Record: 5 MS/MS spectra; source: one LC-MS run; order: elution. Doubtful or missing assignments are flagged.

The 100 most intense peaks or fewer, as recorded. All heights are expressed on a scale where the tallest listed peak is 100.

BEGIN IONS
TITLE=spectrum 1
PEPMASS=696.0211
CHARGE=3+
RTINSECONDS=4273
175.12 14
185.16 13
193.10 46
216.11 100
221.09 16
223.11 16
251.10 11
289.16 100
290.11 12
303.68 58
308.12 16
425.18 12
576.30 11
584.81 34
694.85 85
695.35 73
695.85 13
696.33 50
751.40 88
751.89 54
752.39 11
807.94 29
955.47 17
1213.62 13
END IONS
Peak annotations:
- y1, 175.12
- a2, 193.10
- b2, 221.09
- int. YS-CO, 223.11
- int. YS, 251.10
- y2, 289.16
- b3-H2O, 290.11
- b3, 308.12
- y11-NH3^2+, 576.30
- y11^2+, 584.81
- y14^2+, 751.40
- y14^2+ isotope, 751.89
- y14^2+ 2nd isotope, 752.39
- y15^2+, 807.94
- y9-NH3, 955.47
Possible sequences:
  GYSYILGYPVAGGNIRDNR as its M+1 isotope: 0.90
Mods: none; Calculated mass: 2084.0439 Da; Explained intensity: 53%; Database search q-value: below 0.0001; Protein's organism: Streptococcus mutans

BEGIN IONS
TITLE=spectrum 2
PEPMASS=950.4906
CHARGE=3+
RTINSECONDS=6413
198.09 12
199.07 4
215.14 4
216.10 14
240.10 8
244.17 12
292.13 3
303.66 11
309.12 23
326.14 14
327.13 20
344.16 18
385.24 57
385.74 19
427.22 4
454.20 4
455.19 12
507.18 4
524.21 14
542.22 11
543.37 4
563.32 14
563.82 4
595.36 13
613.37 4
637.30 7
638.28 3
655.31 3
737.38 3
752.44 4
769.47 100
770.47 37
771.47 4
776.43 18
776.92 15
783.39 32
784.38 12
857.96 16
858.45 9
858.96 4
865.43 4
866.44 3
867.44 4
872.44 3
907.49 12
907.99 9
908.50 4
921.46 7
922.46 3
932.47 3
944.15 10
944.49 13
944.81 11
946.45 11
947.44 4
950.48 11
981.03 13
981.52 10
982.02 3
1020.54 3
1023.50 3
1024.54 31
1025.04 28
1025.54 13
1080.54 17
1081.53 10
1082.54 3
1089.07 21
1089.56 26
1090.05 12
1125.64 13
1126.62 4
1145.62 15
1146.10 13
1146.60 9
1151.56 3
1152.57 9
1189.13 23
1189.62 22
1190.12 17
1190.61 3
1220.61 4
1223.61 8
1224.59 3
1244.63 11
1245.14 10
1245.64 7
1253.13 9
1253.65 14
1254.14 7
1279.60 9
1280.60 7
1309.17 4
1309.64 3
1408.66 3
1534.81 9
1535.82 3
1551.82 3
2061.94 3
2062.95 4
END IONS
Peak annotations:
- b2-H2O, 198.09
- b2-NH3, 199.07
- int. LT, 215.14
- b2, 216.10
- b3-H2O, 326.14
- b3-NH3, 327.13
- b3, 344.16
- y6^2+, 385.24
- y6^2+ isotope, 385.74
- int. PLTD, 427.22
- b4-H2O, 454.20
- b4-NH3, 455.19
- b5-NH3, 542.22
- y4, 543.37
- y9^2+, 563.32
- y9^2+ isotope, 563.82
- int. PEVLR, 595.36
- b6-NH3, 655.31
- y6-NH3, 752.44
- y6, 769.47
- y6 isotope, 770.47
- y6 2nd isotope, 771.47
- y13^2+, 776.43
- y14^2+, 857.96
- y14^2+ isotope, 858.45
- y14^2+ 2nd isotope, 858.96
- y15^2+, 907.49
- y15^2+ isotope, 907.99
- y15^2+ 2nd isotope, 908.50
- precursor-H2O^3+, 944.15
- y16^2+, 981.03
- y17^2+, 1024.54
- y17^2+ isotope, 1025.04
- y17^2+ 2nd isotope, 1025.54
- y18-NH3^2+, 1080.54
- y18^2+, 1089.07
- y9, 1125.64
- y19^2+, 1145.62
- y20^2+, 1189.13
- y20^2+ isotope, 1189.62
- y20^2+ 2nd isotope, 1190.12
- y21-NH3^2+, 1244.63
- y21-NH3^2+ isotope, 1245.14
- y21-NH3^2+ 2nd isotope, 1245.64
- y21^2+, 1253.13
- b11-H2O, 1279.60
- b11-H2O isotope, 1280.60
- y13-NH3, 1534.81
- y13-NH3 isotope, 1535.82
Possible sequences:
  QSQQSLESFVYPLTDLQDPEVLRR as its M+1 isotope: 0.99
Mods: none; Calculated mass: 2847.4403 Da; Explained intensity: 65%; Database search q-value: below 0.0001; Protein's organism: Streptococcus mutans

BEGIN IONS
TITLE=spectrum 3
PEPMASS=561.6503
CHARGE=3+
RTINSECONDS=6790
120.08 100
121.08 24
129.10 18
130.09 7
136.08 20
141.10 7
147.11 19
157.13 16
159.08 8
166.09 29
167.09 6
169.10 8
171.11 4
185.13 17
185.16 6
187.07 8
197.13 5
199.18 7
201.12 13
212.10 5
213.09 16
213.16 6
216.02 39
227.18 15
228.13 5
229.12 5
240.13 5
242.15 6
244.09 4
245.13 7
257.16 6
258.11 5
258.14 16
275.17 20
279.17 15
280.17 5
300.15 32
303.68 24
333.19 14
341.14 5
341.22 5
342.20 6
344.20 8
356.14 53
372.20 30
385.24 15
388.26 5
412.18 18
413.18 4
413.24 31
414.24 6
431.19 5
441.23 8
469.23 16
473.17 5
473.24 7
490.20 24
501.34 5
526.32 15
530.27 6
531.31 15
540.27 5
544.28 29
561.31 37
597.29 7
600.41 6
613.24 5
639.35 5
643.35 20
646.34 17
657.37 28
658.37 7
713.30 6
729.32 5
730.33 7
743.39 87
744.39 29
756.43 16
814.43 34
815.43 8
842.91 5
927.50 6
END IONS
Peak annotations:
- y1-H2O, 129.10
- y1-NH3, 130.09
- y1, 147.11
- a2, 157.13
- b2, 185.13
- y4-H2O^2+, 257.16
- y2-NH3, 258.14
- y2, 275.17
- b3, 300.15
- int. DII, 342.20
- int. IMV, 344.20
- int. PDE(me), 356.14
- y6^2+, 372.20
- a4, 385.24
- y3, 388.26
- b4, 413.24
- b4 isotope, 414.24
- int. PDE(me)I, 469.23
- int. DIIM, 473.24
- b5, 526.32
- y4, 531.31
- int. PDE(me)IQ, 597.29
- b6-H2O, 639.35
- y5, 646.34
- b6, 657.37
- b6 isotope, 658.37
- y6, 743.39
- y6 isotope, 744.39
- b7, 756.43
- y7, 814.43
- y7 isotope, 815.43
- y8, 927.50
Possible sequences:
  LADIIMVLAPDE(me)IQK: 0.85
Mods: methylation on E12; Calculated mass: 1681.9324 Da; Precursor error: -2.0 ppm; Explained intensity: 49%; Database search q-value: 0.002; Protein's organism: Streptococcus mutans

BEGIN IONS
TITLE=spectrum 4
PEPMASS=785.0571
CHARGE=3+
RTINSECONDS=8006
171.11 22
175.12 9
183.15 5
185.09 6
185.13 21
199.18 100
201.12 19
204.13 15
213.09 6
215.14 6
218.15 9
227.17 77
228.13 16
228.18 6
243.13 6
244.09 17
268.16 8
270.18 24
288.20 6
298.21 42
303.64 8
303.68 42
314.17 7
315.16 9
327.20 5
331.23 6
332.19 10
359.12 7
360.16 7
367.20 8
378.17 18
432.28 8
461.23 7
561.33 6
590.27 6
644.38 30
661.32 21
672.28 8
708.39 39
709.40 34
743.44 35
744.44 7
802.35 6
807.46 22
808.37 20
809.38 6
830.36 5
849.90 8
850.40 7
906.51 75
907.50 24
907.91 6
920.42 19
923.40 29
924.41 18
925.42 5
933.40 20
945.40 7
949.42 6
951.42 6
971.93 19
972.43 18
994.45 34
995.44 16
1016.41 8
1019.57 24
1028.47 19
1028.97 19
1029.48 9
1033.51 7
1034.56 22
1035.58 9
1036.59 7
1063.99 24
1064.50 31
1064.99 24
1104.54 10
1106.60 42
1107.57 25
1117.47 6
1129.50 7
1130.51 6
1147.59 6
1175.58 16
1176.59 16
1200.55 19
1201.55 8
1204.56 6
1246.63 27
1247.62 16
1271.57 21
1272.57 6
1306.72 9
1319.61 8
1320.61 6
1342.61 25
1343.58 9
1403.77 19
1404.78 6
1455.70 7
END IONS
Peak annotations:
- a2, 199.18
- y2, 204.13
- b2, 227.17
- b2 isotope, 228.18
- b3, 298.21
- y3-NH3, 315.16
- int. LAAA, 327.20
- y3, 332.19
- int. DQD, 359.12
- y4, 461.23
- y5, 590.27
- y6, 661.32
- y7, 808.37
- y7 isotope, 809.38
- y16^2+, 849.90
- y16^2+ isotope, 850.40
- y8, 945.40
- y18^2+, 971.93
- y9, 1016.41
- y19^2+, 1028.47
- y19^2+ isotope, 1028.97
- y19^2+ 2nd isotope, 1029.48
- y20^2+, 1063.99
- y20^2+ isotope, 1064.50
- y20^2+ 2nd isotope, 1064.99
- y10, 1129.50
- y10 isotope, 1130.51
- y11, 1200.55
- y11 isotope, 1201.55
- y12, 1271.57
- y12 isotope, 1272.57
- y13, 1342.61
- y14, 1455.70
Possible sequences:
  ILAIEDQDLAAALADFAEEQGK plus a sodium ion in place of a proton (+21.982 Da), site not determined: 0.90
Protein's organism: Streptococcus mutans

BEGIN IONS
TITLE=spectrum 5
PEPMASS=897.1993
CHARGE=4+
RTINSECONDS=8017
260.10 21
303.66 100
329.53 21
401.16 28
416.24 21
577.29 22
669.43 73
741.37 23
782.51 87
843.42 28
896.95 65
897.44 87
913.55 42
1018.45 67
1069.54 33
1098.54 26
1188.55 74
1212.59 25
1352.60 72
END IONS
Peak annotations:
- int. PSTD, 401.16
- y5, 577.29
- b6, 669.43
- b7, 782.51
- b8, 913.55
- y8, 1018.45
- y10, 1188.55
Possible sequences:
  KTNLIVIMPSTDLAWYTNTAYGLDYYDMIAK as its M+1 isotope: 0.55

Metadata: Sample from Streptococcus mutans serotype C. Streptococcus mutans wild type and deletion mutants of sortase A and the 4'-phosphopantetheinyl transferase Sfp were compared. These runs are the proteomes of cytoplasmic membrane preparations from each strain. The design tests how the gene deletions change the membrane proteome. Conditions of this sample: material: cytoplasmic membrane; medium: Terleckyj defined medium; genotype: wild type. The digesting enzyme was trypsin. These spectra were measured on Q Exactive HF.